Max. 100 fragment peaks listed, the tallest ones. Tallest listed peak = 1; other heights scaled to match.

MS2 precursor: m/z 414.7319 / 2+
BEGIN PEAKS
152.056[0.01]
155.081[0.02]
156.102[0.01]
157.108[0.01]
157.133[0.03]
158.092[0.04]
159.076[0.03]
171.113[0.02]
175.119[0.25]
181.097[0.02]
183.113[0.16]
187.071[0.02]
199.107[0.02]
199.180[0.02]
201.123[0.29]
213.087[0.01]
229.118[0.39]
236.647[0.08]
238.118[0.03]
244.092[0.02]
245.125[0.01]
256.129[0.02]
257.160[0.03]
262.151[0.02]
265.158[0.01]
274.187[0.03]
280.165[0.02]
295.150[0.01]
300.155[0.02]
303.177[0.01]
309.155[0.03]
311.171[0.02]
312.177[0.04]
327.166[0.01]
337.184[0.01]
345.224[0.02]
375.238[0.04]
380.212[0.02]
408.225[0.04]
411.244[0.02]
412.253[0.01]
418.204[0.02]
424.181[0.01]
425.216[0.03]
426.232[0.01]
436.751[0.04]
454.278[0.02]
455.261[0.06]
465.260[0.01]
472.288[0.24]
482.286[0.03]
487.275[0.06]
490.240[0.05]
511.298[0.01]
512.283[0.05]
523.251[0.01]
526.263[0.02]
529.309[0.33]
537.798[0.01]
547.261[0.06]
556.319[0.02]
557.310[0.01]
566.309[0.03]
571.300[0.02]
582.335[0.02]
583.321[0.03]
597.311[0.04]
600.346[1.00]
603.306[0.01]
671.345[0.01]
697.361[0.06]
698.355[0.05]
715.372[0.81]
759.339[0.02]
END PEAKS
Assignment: IDAGPTVR
Match confidence: 99%
Theoretical neutral mass: 827.4501 Da
Precursor error: -1.0 ppm
Source protein: Branched-chain amino acid ABC transporter, periplasmic substrate-binding protein (SPO0825, Q5LV77)
Ion assignments:
155.081  int GP
157.108  y1-H2O
158.092  y1-NH3
159.076  int DA-CO
171.113  int PT-CO
175.119  y1
181.097  int PT-H2O
187.071  int DA
199.107  int PT
201.123  a2
229.118  b2
236.647  y4(2+)
238.118  int GPT-H2O
244.092  int DAG
256.129  int GPT
257.160  y2-NH3
265.158  y5(2+)
274.187  y2
300.155  b3
327.166  int AGPT
375.238  y3
454.278  y4-H2O
455.261  y4-NH3
472.288  y4
511.298  y5-H2O
512.283  y5-NH3
529.309  y5
582.335  y6-H2O
583.321  y6-NH3
600.346  y6
697.361  y7-H2O
715.372  y7

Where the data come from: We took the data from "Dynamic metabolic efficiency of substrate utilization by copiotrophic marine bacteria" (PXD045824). Species listed for the study: Alteromonas macleodii and Ruegeria pomeroyi DSS-3. Proteolysis was carried out with trypsin. The instrument used was Orbitrap Fusion.